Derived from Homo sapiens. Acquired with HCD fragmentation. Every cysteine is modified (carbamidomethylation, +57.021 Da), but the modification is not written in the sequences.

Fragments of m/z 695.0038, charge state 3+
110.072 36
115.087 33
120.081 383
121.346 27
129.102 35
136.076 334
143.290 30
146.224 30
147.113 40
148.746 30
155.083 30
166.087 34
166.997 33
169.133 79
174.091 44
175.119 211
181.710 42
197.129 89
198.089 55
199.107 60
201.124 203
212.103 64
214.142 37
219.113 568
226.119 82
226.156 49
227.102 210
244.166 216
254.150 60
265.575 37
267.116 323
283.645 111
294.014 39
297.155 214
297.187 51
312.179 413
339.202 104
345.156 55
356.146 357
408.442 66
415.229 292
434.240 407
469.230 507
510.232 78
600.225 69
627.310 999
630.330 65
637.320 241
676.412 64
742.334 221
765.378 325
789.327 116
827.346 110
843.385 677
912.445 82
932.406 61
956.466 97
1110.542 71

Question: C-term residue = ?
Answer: Lysine, symbol K.

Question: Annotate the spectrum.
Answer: 120.08 -> immonium F, 129.10 -> y1-H2O, 147.11 -> y1, 199.11 -> a2, 212.10 -> internal NP, 226.16 -> y2-H2O, 227.10 -> b2, 244.17 -> y2, 297.16 -> internal PAQ, 356.15 -> b3, 415.23 -> y4, 469.23 -> b4, 627.31 -> y6, 637.32 -> b6, 742.33 -> y7, 765.38 -> b7, 843.39 -> y8, 912.45 -> b8, 956.47 -> y9

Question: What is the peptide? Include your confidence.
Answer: PEELPAQFGGTLTDPDGNPK, probability 99%

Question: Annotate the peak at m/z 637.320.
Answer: mz=637.320; ion=b6; description=the first 6 residues (PEELPA), charge 1+